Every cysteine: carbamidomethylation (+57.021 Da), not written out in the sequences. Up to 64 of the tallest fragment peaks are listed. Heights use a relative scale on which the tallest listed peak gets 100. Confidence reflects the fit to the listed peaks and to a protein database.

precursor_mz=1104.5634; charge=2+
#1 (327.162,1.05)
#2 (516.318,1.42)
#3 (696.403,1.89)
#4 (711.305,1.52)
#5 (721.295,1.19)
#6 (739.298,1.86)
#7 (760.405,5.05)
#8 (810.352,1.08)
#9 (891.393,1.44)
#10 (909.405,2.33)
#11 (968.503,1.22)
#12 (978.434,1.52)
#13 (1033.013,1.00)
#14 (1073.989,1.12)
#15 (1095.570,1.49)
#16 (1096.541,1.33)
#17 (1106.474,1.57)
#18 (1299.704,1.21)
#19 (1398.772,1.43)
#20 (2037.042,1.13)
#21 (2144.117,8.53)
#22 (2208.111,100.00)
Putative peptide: ATTACSFAVSPNLKPM(ox)QQIK
Chance of being right: 90%
Also possible: none in contention
Molecular formula: C95H158N26O30S2 | Bond coverage: 5 of 19 | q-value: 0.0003 | Stretches of unproven order: A1-F7, S10-K14, P15-M16, Q17-K20
Assignments:
#1 (327.162,1.05) <b4-H2O>
#2 (516.318,1.42) <y4>
#3 (696.403,1.89) <y6-CH4SO>
#4 (711.305,1.52) <unassigned>
#5 (721.295,1.19) <b7-H2O>
#6 (739.298,1.86) <b7>
#7 (760.405,5.05) <y6>
#8 (810.352,1.08) <b8>
#9 (891.393,1.44) <b9-H2O>
#10 (909.405,2.33) <b9>
#11 (968.503,1.22) <unassigned>
#12 (978.434,1.52) <b10-H2O>
#13 (1033.013,1.00) <unassigned>
#14 (1073.989,1.12) <unassigned>
#15 (1095.570,1.49) <precursor-H2O(2+)>
#16 (1096.541,1.33) <unassigned>
#17 (1106.474,1.57) <unassigned>
#18 (1299.704,1.21) <y11>
#19 (1398.772,1.43) <y12>
#20 (2037.042,1.13) <unassigned>
#21 (2144.117,8.53) <unassigned>
#22 (2208.111,100.00) <precursor>

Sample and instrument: The sample derives from Mus musculus. Experimental condition: material: sperm from caudal epididymis; time: 8 weeks old; multiplexed genotypes: Tmem232 knockout and wild type. The digesting enzyme was trypsin. The mass spectrometer was timsTOF Pro. Note that fragments of known charge are reported as if singly charged.